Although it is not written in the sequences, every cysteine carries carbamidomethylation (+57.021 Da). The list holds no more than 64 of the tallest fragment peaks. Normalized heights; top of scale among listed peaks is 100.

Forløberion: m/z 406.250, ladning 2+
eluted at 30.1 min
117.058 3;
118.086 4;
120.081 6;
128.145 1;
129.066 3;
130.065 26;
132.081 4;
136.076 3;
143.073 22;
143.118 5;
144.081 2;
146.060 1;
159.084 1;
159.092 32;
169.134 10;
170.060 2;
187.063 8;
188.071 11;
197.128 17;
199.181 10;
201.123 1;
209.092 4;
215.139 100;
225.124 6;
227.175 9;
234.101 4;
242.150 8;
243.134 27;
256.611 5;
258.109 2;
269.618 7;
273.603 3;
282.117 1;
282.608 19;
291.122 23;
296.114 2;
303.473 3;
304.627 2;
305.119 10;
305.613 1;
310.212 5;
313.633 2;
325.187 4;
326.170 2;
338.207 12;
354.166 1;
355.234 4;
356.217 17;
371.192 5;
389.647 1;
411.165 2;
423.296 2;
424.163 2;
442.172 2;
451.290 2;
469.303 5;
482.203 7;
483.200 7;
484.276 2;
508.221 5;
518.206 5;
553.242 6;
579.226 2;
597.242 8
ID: ELLLQPV, confident, 98%
Mods: none
Chemical formula: C38H66N8O11
Matched intensity: 39%
Source protein: Actin-related protein 2/3 complex subunit 4 (ARPC4, P59998)
Taxon: Homo sapiens
Neutral mass: 810.485 Da
Peptide ends: one end was not made by the enzyme
What each peak is:
117.058 3 (?);
118.086 4 (y1);
120.081 6 (?);
128.145 1 (?);
129.066 3 (?);
130.065 26 (?);
132.081 4 (?);
136.076 3 (?);
143.073 22 (?);
143.118 5 (?);
144.081 2 (?);
146.060 1 (?);
159.084 1 (?);
159.092 32 (?);
169.134 10 (?);
170.060 2 (?);
187.063 8 (?);
188.071 11 (?);
197.128 17 (y2-H2O);
199.181 10 (?);
201.123 1 (?);
209.092 4 (?);
215.139 100 (y2);
225.124 6 (b2-H2O);
227.175 9 (?);
234.101 4 (?);
242.150 8 (?);
243.134 27 (b2);
256.611 5 (?);
258.109 2 (?);
269.618 7 (?);
273.603 3 (?);
282.117 1 (?);
282.608 19 (?);
291.122 23 (?);
296.114 2 (?);
303.473 3 (?);
304.627 2 (?);
305.119 10 (?);
305.613 1 (?);
310.212 5 (?);
313.633 2 (?);
325.187 4 (y3-H2O);
326.170 2 (y3-NH3);
338.207 12 (b3-H2O);
354.166 1 (?);
355.234 4 (int. LLQ);
356.217 17 (b3);
371.192 5 (?);
389.647 1 (?);
411.165 2 (?);
423.296 2 (?);
424.163 2 (?);
442.172 2 (?);
451.290 2 (b4-H2O);
469.303 5 (b4);
482.203 7 (?);
483.200 7 (?);
484.276 2 (?);
508.221 5 (?);
518.206 5 (?);
553.242 6 (?);
579.226 2 (?);
597.242 8 (?)

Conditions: This sample is of Homo sapiens origin. Sample details: material: sputum. The digesting enzyme was trypsin. Acquired on Q Exactive HF.